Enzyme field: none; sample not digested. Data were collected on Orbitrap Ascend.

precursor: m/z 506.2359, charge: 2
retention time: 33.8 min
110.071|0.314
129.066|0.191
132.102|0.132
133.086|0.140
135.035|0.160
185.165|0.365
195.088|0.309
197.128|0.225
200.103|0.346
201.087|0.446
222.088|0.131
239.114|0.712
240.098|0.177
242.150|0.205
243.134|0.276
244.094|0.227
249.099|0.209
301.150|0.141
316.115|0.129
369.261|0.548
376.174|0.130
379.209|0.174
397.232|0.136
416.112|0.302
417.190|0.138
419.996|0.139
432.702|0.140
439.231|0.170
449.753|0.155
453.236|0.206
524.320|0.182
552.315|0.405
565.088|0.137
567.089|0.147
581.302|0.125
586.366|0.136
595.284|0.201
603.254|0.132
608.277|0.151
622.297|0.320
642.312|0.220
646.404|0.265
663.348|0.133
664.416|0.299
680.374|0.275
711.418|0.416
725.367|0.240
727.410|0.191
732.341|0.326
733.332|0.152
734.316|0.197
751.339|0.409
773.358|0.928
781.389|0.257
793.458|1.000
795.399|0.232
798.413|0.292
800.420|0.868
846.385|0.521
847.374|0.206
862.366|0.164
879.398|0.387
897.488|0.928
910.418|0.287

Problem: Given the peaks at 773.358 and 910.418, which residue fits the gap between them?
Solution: Measured gap 137.060 versus residue mass 137.059: a match to histidine (H).

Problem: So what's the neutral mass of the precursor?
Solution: Mass (neutral) 1010.457 Da, computed as (m/z − 1.00728) × 2.

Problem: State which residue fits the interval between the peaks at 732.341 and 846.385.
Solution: That is a gap of 114.044, so it matches asparagine (N) (residue mass 114.043).

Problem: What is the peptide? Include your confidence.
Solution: THGIGEHNF [firm]

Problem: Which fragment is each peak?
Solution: immonium H 110.071; b_2+ 239.114; y_3+ 417.190; b_6+ 595.284; y_5+ 603.254; b_7+ 732.341; y_7+ 773.358; b_8+ 846.385; y_8+ 910.418
Apparently also in the isolation window: QHIEGGEQI/2 at m/z 505.75, with y_1+ 132.102; b_3+ 379.209; b_6+ 622.297; b_7+ 751.339; b_8+ 879.398